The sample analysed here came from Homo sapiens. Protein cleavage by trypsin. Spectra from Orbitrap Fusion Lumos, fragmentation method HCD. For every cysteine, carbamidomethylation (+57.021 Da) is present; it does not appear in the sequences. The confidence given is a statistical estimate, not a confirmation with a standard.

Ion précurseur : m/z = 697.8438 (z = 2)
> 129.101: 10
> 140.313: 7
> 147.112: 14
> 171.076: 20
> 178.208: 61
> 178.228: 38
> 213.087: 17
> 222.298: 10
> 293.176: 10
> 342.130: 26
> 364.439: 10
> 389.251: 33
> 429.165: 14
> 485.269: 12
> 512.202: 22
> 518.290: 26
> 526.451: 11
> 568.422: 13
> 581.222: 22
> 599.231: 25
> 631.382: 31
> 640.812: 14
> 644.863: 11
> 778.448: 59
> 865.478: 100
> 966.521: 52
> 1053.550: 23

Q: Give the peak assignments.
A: 865.478: y_6, 778.448: y_5, 966.521: y_7, 389.251: y_2, 631.382: y_4, 518.290: y_3, 342.130: b_3, 599.231: b_6-H2O, 1053.550: y_8, 512.202: b_5-H2O, 213.087: b_2, 147.112: y_1, 429.165: b_4, 485.269: internal-LEK(+114.04), 129.101: y_1-H2O

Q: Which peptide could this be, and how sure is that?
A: (-17.03)-QTESTSFLEK(+114.04)K 98%